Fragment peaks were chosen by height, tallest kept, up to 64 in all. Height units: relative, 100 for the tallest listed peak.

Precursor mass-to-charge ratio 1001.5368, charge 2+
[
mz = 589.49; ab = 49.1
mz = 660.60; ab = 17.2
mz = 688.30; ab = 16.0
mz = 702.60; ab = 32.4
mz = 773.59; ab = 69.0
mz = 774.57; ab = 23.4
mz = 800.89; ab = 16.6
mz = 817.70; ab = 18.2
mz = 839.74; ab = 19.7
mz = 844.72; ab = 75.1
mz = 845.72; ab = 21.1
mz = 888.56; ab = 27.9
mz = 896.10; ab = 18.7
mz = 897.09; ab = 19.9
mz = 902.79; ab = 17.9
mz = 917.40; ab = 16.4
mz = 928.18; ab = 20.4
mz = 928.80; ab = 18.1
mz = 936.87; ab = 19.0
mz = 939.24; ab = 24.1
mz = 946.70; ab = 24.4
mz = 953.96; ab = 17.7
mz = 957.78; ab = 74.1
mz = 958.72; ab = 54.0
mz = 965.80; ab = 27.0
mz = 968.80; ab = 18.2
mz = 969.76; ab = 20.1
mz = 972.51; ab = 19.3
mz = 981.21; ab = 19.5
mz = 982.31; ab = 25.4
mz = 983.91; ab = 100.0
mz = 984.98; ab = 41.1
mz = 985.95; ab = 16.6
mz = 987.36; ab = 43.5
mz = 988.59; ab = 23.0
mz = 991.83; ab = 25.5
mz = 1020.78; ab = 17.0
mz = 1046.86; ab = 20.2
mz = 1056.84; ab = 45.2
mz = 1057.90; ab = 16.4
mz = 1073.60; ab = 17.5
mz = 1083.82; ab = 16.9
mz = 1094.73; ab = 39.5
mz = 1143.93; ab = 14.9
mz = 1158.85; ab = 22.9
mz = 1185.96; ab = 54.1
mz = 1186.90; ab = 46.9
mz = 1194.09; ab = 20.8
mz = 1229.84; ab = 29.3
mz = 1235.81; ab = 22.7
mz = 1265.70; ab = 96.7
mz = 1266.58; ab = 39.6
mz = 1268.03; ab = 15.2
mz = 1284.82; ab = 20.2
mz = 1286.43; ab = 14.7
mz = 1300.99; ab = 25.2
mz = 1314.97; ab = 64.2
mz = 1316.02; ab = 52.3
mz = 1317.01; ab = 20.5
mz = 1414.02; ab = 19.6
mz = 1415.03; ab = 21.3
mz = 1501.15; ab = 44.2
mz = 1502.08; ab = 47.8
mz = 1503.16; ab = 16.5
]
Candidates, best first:
1. FPSGLWEEVLAALSVVER, confident, 99%
Modified residues: none; Elemental formula: C93H144N22O27; Calculated monoisotopic mass: 2001.0571 Da; Precursor mass error: +1.0 ppm; Matched intensity: 49%; Bond coverage: 10 of 17; Stretches of unproven order: P2-L5, S14-R18
Annotated peaks: 589.49 y5 | 702.60 y6 +L | 773.59 y7 +A | 844.72 y8 +A | 957.78 y9 +L | 1056.84 y10 +V | 1185.96 y11 +E | 1314.97 y12 +E | 1501.15 y13 +W | 928.18 y17++ | 817.70 b7 | 946.70 b8 +E | 1158.85 b10 +VL | 1229.84 b11 +A | 1300.99 b12 +A | 1414.02 b13 +L | 660.60 a6 | 774.57 y7 M+1 | 845.72 y8 M+1 | 958.72 y9 M+1 | 1057.90 y10 M+1 | 1186.90 y11 M+1 | 1316.02 y12 M+1 | 1415.03 b13 M+1 | 1502.08 y13 M+1

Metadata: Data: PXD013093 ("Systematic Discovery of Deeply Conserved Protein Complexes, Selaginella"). Species: Selaginella moellendorffii. The sample: run type: fraction series; material: green tissue; extract: native protein extract, size exclusion chromatography; fraction: SEC fraction 20. Digestion enzyme: trypsin. Which instrument? Orbitrap Fusion Lumos. Fragment masses are of low resolution, good to about 0.5 m/z.